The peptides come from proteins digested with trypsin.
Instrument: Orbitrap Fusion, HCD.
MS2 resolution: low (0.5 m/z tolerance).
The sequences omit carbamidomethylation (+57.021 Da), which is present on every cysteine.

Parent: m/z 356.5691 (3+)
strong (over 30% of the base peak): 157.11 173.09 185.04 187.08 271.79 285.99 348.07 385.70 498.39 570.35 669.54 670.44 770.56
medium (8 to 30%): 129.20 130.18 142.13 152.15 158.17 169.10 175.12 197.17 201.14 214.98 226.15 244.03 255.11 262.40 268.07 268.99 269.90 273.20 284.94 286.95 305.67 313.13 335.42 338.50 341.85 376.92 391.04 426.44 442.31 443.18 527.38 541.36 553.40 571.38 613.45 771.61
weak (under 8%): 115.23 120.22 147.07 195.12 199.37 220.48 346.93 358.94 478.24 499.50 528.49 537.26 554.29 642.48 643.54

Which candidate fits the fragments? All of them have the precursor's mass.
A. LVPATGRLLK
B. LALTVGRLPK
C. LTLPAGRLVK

Which one? B, LALTVGRLPK.

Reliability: confident, 99%
Explained peaks:
| m/z | ion |
|---|---|
| 129.20 | y1-H2O |
| 147.07 | y1 |
| 157.11 | a2 |
| 185.04 | b2 |
| 226.15 | y2-H2O |
| 244.03 | y2 |
| 285.99 | y5^2+ |
| 335.42 | y6^2+ |
| 385.70 | y7^2+ |
| 442.31 | y8^2+ |
| 498.39 | b5 |
| 499.50 | b5 isotope |
| 537.26 | b6-H2O |
| 570.35 | y5 |
| 571.38 | y5 isotope |
| 669.54 | y6 |
| 670.44 | y6 isotope |
| 770.56 | y7 |
| 771.61 | y7 isotope |